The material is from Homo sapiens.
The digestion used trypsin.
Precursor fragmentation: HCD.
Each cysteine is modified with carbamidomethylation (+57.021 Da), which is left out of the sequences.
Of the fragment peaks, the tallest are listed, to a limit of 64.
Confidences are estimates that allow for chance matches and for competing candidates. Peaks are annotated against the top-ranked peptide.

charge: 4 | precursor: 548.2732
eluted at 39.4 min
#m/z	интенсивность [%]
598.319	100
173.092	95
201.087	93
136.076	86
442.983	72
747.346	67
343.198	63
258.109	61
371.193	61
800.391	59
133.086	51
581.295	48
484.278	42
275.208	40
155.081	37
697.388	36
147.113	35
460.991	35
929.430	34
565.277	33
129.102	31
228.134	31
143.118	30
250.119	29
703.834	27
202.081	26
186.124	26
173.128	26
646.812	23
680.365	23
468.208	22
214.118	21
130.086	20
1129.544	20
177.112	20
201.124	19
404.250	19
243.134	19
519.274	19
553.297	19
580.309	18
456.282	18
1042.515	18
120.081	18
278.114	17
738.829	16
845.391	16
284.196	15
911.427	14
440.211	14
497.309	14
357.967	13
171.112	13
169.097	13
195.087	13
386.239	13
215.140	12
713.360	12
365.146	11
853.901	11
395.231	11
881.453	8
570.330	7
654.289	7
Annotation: 129.10 = y1-H2O, 130.09 = y1-NH3, 136.08 = Y immonium, 143.12 = int. GL-CO, 147.11 = y1, 171.11 = int. GL, 173.09 = a2, 173.13 = int. SL-CO, 186.12 = int. NV-CO, 195.09 = int. GH, 201.09 = b2, 201.12 = int. SL, 202.08 = int. SN, 214.12 = int. NV, 215.14 = int. LE-CO, 228.13 = int. IN, 243.13 = int. LE, 250.12 = int. NY-CO, 258.11 = b3, 275.21 = y2, 278.11 = int. NY, 284.20 = int. GLI, 343.20 = a4, 365.15 = int. SNY, 371.19 = b4, 386.24 = y3-H2O, 404.25 = y3, 456.28 = a5, 484.28 = b5, 519.27 = y4, 565.28 = y10²⁺, 580.31 = b6-H2O, 581.30 = b6-NH3, 598.32 = b6, 646.81 = y11²⁺, 680.37 = b7-NH3, 697.39 = b7, 703.83 = y12²⁺, 713.36 = y6, 738.83 = y13-NH3²⁺, 747.35 = y13²⁺, 800.39 = y7, 845.39 = y15-NH3²⁺, 853.90 = y15²⁺, 911.43 = y8-H2O, 929.43 = y8, 1042.52 = y9, 1129.54 = y10
Assignment: AEGLINVSNYSLESGHDQ(deam)KK 0.99
Mods: deamidation on Q18 | Theoretical neutral mass: 2189.0600 Da | Backbone bonds with an ion: 17 of 19 | Neutral mass: 2189.064 Da